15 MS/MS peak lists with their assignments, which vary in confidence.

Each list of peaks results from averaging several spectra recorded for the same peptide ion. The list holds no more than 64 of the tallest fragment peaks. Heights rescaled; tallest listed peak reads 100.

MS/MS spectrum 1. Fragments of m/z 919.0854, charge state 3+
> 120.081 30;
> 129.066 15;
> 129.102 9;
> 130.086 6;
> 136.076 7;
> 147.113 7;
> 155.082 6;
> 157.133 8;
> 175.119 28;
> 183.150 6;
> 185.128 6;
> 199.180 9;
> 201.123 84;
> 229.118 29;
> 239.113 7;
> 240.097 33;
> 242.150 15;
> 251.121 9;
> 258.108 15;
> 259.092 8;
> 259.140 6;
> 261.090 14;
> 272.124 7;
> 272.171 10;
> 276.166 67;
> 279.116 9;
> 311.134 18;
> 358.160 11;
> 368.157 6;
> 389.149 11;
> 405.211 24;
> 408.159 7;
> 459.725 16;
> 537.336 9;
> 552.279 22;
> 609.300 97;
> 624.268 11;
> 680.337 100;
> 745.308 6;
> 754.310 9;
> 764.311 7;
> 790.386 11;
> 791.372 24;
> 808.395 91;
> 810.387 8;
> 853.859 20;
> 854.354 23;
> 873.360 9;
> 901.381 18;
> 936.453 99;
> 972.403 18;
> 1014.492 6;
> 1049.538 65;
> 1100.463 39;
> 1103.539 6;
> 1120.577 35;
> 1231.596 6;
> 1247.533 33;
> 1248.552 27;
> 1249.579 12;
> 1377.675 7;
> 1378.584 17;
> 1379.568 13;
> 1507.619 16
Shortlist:
#1 DIEENYHAQFMEQALQQAGFETR - confident
Chemical formula: C119H175N33O41S | Order not fixed by the main ion series: D1-I2, E4-Y6, H7-A8
Assigned peaks:
* 175.12 = y1
* 276.17 = y2
* 405.21 = y3
* 552.28 = y4
* 609.30 = y5
* 680.34 = y6
* 808.40 = y7
* 936.45 = y8
* 1049.54 = y9
* 1120.58 = y10
* 1377.68 = y12
* 229.12 = b2
* 358.16 = b3
* 764.31 = b6
* 972.40 = b8
* 1100.46 = b9
* 1247.53 = b10
* 624.27 = b10++
* 1378.58 = b11
* 1507.62 = b12
* 754.31 = b12++
* 853.86 = b14++
* 259.14 = y2-NH3
* 790.39 = y7-H2O
* 791.37 = y7-NH3
* 459.73 = y8-H2O++
* 1103.54 = y10-NH3
* 1231.60 = y11-NH3
* 745.31 = b12-H2O++
* 201.12 = a2
* 129.07 = AG internal
* 157.13 = AL-CO internal
* 185.13 = AL internal
* 240.10 = EQ-H2O internal
* 242.15 = LQ internal
* 251.12 = FM-CO internal
* 258.11 = EQ internal
* 259.09 = EE internal
* 261.09 = ME internal
* 279.12 = FM internal
* 389.15 = MEQ internal
* 408.16 = FME internal
* 120.08 = imm(F)
* 136.08 = imm(Y)
* 854.35 = b14++ isotope
* 1248.55 = b10 isotope
* 1379.57 = b11 isotope

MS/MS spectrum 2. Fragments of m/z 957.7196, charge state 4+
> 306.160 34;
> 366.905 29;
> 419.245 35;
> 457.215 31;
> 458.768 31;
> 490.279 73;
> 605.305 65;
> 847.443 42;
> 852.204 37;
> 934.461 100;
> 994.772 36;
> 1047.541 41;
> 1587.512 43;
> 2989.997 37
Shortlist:
#1 DKDSIDADSLPEPDVLAAEAMGELVQALSELDALMR - possible
Assigned peaks:
* 306.16 = y2
* 419.25 = y3
* 490.28 = y4
* 605.31 = y5
* 847.44 = y7
* 934.46 = y8
* 1047.54 = y9

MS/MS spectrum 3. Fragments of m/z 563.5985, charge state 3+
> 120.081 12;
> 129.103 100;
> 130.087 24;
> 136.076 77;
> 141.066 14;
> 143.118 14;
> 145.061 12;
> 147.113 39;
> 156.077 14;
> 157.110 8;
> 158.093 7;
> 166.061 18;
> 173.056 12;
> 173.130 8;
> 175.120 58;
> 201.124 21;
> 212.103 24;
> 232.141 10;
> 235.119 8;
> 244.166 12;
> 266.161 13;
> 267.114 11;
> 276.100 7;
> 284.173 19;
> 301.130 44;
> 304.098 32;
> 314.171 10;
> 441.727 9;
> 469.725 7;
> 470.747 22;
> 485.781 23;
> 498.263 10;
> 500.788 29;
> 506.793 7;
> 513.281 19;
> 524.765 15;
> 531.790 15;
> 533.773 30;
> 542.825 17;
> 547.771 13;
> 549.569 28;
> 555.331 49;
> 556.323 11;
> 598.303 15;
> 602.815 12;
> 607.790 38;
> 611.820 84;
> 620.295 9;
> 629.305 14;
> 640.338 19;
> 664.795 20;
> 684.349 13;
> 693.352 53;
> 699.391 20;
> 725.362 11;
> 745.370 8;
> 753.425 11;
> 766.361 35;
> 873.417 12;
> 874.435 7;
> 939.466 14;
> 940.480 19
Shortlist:
#1 DGMYGVANRPN[+0.9840]GTAHK - confident
Chemical formula: C70H109N23O24S | Order not fixed by the main ion series: D1-G2, G5-V6, A7-R9, P10-N11, G12-A14
Assigned peaks:
* 147.11 = y1
* 284.17 = y2
* 513.28 = y5
* 725.36 = y7
* 533.77 = y10++
* 611.82 = y12++
* 693.35 = y13++
* 173.06 = b2
* 304.10 = b3
* 129.10 = y1-H2O
* 130.09 = y1-NH3
* 266.16 = y2-H2O
* 524.77 = y10-H2O++
* 602.82 = y12-H2O++
* 684.35 = y13-H2O++
* 145.06 = a2
* 276.10 = a3
* 136.08 = imm(Y)

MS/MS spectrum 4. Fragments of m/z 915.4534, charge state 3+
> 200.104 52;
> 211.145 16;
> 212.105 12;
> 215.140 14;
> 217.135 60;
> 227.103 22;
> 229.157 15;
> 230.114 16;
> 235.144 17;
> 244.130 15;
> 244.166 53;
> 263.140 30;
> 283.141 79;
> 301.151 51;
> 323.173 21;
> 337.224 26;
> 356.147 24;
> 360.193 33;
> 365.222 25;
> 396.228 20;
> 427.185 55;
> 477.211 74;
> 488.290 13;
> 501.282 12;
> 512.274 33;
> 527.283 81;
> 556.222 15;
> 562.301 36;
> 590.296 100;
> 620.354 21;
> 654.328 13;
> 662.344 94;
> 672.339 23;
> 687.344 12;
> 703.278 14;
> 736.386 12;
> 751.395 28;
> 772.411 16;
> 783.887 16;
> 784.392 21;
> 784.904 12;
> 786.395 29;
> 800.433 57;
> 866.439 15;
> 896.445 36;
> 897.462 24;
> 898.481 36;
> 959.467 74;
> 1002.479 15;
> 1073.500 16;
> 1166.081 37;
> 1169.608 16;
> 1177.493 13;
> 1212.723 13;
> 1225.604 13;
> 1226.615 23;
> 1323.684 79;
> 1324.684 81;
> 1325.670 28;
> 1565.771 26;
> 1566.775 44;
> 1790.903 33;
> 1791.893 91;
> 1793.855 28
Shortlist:
#1 AQTLPEEALPQPMLN[+0.9840]LMDMPGYRK - probable
Chemical formula: C120H194N30O37S3 | Order not fixed by the main ion series: A1-Q2, P5-L9, P10-Q11, P12-L14, N15-M17, P20-K24
Assigned peaks:
* 620.35 = y5
* 751.40 = y6
* 866.44 = y7
* 1225.60 = y10
* 1566.78 = y13
* 783.89 = y13++
* 1791.89 = y15
* 896.45 = y15++
* 1166.08 = y20++
* 200.10 = b2
* 301.15 = b3
* 283.14 = b3-H2O
* 396.23 = b4-H2O
* 323.17 = PQP internal
* 356.15 = PEE internal
* 427.19 = PEEA internal
* 784.39 = y13++ isotope
* 784.90 = y13++ 2nd isotope

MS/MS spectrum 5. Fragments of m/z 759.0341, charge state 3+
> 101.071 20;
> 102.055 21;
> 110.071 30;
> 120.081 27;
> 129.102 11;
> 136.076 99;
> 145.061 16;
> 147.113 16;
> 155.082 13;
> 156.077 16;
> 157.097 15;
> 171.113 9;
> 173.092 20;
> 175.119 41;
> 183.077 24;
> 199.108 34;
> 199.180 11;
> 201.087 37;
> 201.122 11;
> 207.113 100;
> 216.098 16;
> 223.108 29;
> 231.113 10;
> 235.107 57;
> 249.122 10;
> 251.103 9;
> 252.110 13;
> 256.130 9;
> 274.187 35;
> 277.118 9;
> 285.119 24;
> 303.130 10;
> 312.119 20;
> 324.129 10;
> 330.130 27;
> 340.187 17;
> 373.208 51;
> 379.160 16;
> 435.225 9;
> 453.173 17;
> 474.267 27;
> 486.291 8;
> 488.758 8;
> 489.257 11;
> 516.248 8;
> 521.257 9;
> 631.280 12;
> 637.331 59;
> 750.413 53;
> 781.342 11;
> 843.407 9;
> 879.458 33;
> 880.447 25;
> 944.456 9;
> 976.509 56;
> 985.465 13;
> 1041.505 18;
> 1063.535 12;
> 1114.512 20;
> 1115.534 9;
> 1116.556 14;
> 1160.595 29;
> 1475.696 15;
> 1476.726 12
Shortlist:
#1 AYVTLN[+0.9840]HGEEPSPELYAEVR - confident
Chemical formula: C101H151N25O35 | Order not fixed by the main ion series: A1-Y2, V3-T4, L5-H7, G8-E10, A17-E18
Assigned peaks:
* 175.12 = y1
* 274.19 = y2
* 474.27 = y4
* 637.33 = y5
* 750.41 = y6
* 879.46 = y7
* 976.51 = y8
* 488.76 = y8++
* 1063.54 = y9
* 1160.60 = y10
* 1475.70 = y13
* 235.11 = b2
* 435.23 = b4
* 207.11 = a2
* 173.09 = AE-CO internal
* 183.08 = AE-H2O internal
* 201.09 = AE internal
* 201.12 = VT internal
* 324.13 = HGE internal
* 340.19 = PEL internal
* 453.17 = HGEE internal
* 102.06 = imm(E)
* 110.07 = imm(H)
* 136.08 = imm(Y)
* 880.45 = y7 isotope

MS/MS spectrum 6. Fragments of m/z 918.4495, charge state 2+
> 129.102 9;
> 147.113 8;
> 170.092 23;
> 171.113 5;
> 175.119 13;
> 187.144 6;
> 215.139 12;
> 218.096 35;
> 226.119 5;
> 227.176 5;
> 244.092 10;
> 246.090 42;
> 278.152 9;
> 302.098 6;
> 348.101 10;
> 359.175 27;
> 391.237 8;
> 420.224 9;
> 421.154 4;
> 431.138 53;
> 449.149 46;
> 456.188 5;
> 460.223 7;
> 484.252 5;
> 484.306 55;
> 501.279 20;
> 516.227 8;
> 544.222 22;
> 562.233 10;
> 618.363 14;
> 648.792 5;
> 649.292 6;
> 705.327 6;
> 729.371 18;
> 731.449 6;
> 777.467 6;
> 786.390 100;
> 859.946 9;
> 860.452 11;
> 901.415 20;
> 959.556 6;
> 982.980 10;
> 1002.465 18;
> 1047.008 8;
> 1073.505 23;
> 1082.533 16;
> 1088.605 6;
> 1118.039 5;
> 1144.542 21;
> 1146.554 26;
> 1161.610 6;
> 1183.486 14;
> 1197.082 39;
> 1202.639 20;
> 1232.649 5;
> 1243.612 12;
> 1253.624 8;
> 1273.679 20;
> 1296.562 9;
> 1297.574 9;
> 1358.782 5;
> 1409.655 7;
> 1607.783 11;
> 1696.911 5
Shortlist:
#1 C[+39.9949]GFTLAN[+0.9840]EEVINLLMK - confident
Order not fixed by the main ion series: C1-F3, A6-N7, E9-V10, N12-L13
Assigned peaks:
* 147.11 = y1
* 278.15 = y2
* 391.24 = y3
* 618.36 = y5
* 731.45 = y6
* 959.56 = y8
* 1088.61 = y9
* 348.10 = b3
* 449.15 = b4
* 562.23 = b5
* 129.10 = y1-H2O
* 431.14 = b4-H2O
* 544.22 = b5-H2O
* 421.15 = a4

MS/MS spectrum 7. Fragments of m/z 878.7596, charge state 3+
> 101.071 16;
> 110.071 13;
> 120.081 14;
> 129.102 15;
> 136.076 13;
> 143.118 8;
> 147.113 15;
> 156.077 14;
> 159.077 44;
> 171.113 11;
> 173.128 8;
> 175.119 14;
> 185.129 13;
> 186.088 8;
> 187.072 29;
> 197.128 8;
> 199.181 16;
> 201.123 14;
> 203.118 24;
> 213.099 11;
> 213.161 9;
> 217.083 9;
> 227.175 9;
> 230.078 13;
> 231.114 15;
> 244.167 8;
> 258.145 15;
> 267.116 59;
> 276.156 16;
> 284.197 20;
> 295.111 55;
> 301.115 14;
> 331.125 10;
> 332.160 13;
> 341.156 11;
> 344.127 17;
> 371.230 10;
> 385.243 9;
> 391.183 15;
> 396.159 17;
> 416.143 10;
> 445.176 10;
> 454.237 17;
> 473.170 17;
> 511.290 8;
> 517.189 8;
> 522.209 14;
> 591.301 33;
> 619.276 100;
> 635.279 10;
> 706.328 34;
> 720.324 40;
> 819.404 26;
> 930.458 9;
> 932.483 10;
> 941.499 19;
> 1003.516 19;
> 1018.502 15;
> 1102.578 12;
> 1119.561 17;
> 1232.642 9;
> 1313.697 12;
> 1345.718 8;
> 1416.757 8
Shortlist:
#1 DANDTGSTEVQ[+0.9840]VALLTAQIN[+0.9840]HLQGH - likely
#2 DAN[+0.9840]DTGSTEVQVALLTAQIN[+0.9840]HLQGH - unlikely
The site of the modification is ambiguous.
Assigned peaks (first sequence):
* 156.08 = y1
* 213.10 = y2
* 341.16 = y3
* 454.24 = y4
* 591.30 = y5
* 706.33 = y6
* 819.40 = y7
* 1018.50 = y9
* 1119.56 = y10
* 1232.64 = y11
* 1345.72 = y12
* 1416.76 = y13
* 187.07 = b2
* 301.12 = b3
* 416.14 = b4
* 517.19 = b5
* 930.46 = y8-NH3
* 159.08 = a2
* 284.20 = VAL internal
* 331.13 = NDT internal
* 101.07 = imm(Q)
* 110.07 = imm(H)

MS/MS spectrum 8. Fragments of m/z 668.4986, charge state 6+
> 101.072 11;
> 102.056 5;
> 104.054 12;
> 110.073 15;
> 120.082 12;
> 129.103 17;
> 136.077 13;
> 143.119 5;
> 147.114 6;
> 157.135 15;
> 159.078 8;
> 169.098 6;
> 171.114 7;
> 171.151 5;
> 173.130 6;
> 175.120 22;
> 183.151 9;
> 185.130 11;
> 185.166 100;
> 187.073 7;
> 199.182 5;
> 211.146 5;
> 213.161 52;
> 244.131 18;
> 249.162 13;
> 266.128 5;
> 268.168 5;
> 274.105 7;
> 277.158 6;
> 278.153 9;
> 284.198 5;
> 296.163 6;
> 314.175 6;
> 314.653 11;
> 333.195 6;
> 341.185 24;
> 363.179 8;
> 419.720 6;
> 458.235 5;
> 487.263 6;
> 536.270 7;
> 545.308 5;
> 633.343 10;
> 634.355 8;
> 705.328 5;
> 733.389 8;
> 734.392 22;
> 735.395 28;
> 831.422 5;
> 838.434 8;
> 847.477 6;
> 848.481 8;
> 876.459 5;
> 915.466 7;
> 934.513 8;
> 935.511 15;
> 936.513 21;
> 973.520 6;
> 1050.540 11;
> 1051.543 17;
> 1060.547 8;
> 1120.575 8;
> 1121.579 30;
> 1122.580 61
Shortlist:
#1 DANDTGSTEVQVALLTAQIN[+0.9840]HLQGHFAEHKKDHHSR - unlikely
#2 DAN[+0.9840]DTGSTEVQVALLTAQINHLQGHFAEHKKDHHSR - unlikely
The site of the modification is ambiguous.
Assigned peaks (first sequence):
* 175.12 = y1
* 536.27 = y4
* 831.42 = y21+++
* 187.07 = b2
* 244.13 = y2-H2O
* 973.52 = y16-H2O++
* 159.08 = a2
* 101.07 = imm(Q)
* 102.06 = imm(E)
* 110.07 = imm(H)
* 120.08 = imm(F)

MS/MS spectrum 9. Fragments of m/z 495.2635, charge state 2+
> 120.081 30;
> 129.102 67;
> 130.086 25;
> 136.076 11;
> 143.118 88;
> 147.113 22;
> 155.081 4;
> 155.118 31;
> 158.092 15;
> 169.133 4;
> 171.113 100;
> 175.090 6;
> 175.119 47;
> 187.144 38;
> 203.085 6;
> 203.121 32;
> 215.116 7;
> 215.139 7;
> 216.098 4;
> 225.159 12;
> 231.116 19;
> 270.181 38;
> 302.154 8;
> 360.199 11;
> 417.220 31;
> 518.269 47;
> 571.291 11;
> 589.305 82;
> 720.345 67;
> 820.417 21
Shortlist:
#1 AVVMATGGAGR - confident
Chemical formula: C40H72N14O13S | Order not fixed by the main ion series: A1-V2, G8-G10
Assigned peaks:
* 175.12 = y1
* 360.20 = y4
* 417.22 = y5
* 518.27 = y6
* 589.31 = y7
* 720.35 = y8
* 171.11 = b2
* 270.18 = b3
* 158.09 = y1-NH3
* 215.12 = y2-NH3
* 571.29 = y7-H2O
* 143.12 = a2
* 175.09 = MA-CO internal
* 203.09 = MA internal
* 203.12 = VM-CO internal
* 216.10 = TGG internal
* 231.12 = VM internal
* 302.15 = VMA internal

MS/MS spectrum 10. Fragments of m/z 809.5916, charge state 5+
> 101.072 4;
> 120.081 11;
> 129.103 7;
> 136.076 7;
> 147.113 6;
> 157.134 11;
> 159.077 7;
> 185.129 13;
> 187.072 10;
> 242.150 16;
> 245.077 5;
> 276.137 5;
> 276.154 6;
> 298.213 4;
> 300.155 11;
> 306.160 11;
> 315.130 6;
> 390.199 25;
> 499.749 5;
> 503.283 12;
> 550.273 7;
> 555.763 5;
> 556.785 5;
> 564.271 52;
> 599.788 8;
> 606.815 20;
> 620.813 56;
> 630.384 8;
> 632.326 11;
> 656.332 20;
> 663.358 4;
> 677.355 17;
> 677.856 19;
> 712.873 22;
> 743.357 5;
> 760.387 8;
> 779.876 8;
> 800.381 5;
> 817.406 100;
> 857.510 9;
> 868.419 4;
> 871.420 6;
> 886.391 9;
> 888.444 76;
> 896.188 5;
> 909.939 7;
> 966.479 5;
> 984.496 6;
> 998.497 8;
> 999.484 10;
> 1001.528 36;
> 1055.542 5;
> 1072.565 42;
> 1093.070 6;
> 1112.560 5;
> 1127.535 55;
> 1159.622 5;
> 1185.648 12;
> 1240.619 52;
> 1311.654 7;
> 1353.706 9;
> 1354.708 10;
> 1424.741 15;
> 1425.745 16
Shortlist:
#1 DALFQSDAFVSKLEEGHTN[+0.9840]EVNSEVHDALLQVVDMR - unlikely
#2 DALFQSDAFVSKLEEGHTNEVN[+0.9840]SEVHDALLQVVDMR - unlikely
The site of the modification is ambiguous.
Assigned peaks (first sequence):
* 306.16 = y2
* 1159.62 = y10
* 187.07 = b2
* 300.16 = b3
* 159.08 = a2
* 101.07 = imm(Q)
* 120.08 = imm(F)

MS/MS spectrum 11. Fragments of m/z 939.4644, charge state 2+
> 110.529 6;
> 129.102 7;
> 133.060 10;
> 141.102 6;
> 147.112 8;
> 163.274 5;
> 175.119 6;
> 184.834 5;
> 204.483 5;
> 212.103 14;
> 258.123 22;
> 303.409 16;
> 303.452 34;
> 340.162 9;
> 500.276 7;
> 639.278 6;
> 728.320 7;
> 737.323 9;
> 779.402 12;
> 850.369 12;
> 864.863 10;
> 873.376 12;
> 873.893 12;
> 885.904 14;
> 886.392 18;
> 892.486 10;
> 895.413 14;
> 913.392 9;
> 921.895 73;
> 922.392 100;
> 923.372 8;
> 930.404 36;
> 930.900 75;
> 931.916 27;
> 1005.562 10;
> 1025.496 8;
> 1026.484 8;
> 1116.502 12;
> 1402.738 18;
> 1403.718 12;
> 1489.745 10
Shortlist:
#1 AWMSPDNALIYVDNIR - probable
Chemical formula: C84H128N22O25S | Order not fixed by the main ion series: A1-W2, P5-A8, Y11-I15
Assigned peaks:
* 175.12 = y1
* 779.40 = y6
* 892.49 = y7
* 1005.56 = y8
* 1402.74 = y12
* 1489.75 = y13
* 258.12 = b2
* 873.38 = b8
* 895.41 = y15-NH3++
* 1403.72 = y12 isotope

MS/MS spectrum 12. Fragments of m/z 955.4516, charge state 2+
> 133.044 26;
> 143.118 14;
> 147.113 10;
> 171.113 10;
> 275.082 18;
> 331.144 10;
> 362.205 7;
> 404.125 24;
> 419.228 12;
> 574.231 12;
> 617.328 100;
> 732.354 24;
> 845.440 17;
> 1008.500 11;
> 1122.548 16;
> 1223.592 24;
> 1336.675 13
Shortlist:
#1 AVC[+57.0215]NELTNYLDPTGSQK - confident
Chemical formula: C80H128N22O30S | Order not fixed by the main ion series: A1-V2, N4-E5, P12-T13, S15-Q16
Assigned peaks:
* 147.11 = y1
* 362.21 = y3
* 419.23 = y4
* 617.33 = y6
* 732.35 = y7
* 845.44 = y8
* 1008.50 = y9
* 1122.55 = y10
* 1223.59 = y11
* 1336.68 = y12
* 171.11 = b2
* 331.14 = b3
* 574.23 = b5
* 143.12 = a2
* 275.08 = C[+57.0215]N internal
* 404.13 = C[+57.0215]NE internal
* 133.04 = imm(C(cam))

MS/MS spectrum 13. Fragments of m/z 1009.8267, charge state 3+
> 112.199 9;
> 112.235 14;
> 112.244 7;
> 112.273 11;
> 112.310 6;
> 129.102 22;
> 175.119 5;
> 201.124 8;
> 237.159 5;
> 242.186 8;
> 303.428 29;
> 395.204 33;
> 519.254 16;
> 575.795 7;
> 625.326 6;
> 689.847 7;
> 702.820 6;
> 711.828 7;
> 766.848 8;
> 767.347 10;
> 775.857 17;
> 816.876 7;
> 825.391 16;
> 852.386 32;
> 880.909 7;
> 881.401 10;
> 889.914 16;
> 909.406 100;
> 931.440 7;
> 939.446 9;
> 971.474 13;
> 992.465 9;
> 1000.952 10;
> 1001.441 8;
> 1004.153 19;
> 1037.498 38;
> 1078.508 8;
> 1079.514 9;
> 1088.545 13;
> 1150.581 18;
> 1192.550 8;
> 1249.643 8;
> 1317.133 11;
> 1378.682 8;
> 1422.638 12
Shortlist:
#1 DIGSVSRDTFNTEQVEVIKGPSGTDYGR - probable
Chemical formula: C128H203N37O48 | Order not fixed by the main ion series: I2-T9, T12-E13, P21-D25, Y26-G27
Assigned peaks:
* 175.12 = y1
* 395.20 = y3
* 852.39 = y8
* 909.41 = y9
* 1037.50 = y10
* 519.25 = y10++
* 1150.58 = y11
* 575.80 = y11++
* 1249.64 = y12
* 625.33 = y12++
* 1378.68 = y13
* 689.85 = y13++
* 971.47 = y27+++
* 931.44 = b9
* 1078.51 = b10
* 1192.55 = b11
* 1422.64 = b13
* 711.83 = b13++
* 775.86 = b14++
* 825.39 = b15++
* 889.91 = b16++
* 939.45 = b17++
* 1088.55 = b20++
* 1317.13 = b25++
* 702.82 = b13-H2O++
* 766.85 = b14-H2O++
* 767.35 = b14-NH3++
* 816.88 = b15-NH3++
* 880.91 = b16-H2O++
* 881.40 = b16-NH3++
* 201.12 = a2
* 1004.15 = precursor-NH3+++
* 242.19 = IK internal
* 1079.51 = b10 isotope

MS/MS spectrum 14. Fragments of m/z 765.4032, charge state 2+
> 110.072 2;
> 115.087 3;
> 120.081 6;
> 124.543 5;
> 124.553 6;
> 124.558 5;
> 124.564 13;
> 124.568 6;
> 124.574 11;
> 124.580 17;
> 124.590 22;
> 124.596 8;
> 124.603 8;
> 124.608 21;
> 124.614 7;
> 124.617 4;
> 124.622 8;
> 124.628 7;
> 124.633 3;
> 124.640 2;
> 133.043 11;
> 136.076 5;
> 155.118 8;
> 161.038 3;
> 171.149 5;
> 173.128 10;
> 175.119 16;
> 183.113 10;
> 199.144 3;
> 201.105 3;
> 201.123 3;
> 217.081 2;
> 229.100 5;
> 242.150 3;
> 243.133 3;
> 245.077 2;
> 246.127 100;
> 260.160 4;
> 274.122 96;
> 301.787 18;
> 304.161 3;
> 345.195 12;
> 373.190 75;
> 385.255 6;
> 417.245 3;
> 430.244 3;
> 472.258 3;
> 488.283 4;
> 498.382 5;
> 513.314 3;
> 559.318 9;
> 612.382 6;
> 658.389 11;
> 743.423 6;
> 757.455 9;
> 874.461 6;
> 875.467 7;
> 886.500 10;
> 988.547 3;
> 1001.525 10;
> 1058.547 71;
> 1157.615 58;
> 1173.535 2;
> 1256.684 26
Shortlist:
#1 C[+57.0215]LVVGDEVVAAIER - confident
Chemical formula: C65H112N18O22S | Order not fixed by the main ion series: C1-L2
Assigned peaks:
* 175.12 = y1
* 304.16 = y2
* 417.25 = y3
* 488.28 = y4
* 559.32 = y5
* 658.39 = y6
* 757.46 = y7
* 886.50 = y8
* 1001.53 = y9
* 1058.55 = y10
* 1157.62 = y11
* 1256.68 = y12
* 274.12 = b2
* 373.19 = b3
* 472.26 = b4
* 133.04 = a1
* 246.13 = a2
* 345.20 = a3
* 171.15 = VV-CO internal
* 199.14 = VV internal
* 217.08 = DE-CO internal
* 242.15 = VAA internal
* 243.13 = IE internal
* 245.08 = DE internal

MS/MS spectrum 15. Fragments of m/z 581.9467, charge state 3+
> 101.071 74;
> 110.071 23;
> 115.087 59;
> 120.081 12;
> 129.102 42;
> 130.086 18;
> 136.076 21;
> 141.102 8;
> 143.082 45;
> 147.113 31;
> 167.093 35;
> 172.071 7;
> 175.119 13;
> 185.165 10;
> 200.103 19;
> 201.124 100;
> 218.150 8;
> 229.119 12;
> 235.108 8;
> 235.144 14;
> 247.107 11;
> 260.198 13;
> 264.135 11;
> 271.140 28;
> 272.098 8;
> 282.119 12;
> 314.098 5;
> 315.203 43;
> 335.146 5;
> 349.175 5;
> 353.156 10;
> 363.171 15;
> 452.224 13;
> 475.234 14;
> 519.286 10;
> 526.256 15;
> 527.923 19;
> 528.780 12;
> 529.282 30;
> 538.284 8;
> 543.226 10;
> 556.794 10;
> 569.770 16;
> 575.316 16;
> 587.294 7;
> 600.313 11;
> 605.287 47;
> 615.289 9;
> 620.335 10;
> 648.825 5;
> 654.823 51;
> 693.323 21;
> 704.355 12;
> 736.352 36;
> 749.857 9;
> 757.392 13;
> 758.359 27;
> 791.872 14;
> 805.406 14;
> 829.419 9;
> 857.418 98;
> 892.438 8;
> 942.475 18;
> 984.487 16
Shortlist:
#1 DISDNSGLGQHTTTAAR - confident
Chemical formula: C69H114N24O29 | Order not fixed by the main ion series: D1-I2, S3-N5, G7-L8, G9-Q10, T13-A16
Assigned peaks:
* 175.12 = y1
* 519.29 = y5
* 620.34 = y6
* 757.39 = y7
* 942.48 = y9
* 556.79 = y11++
* 600.31 = y12++
* 758.36 = y15++
* 229.12 = b2
* 648.83 = y13-NH3++
* 201.12 = a2
* 101.07 = imm(Q)
* 110.07 = imm(H)

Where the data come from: Sample from Escherichia coli. How were the ions fragmented? By HCD.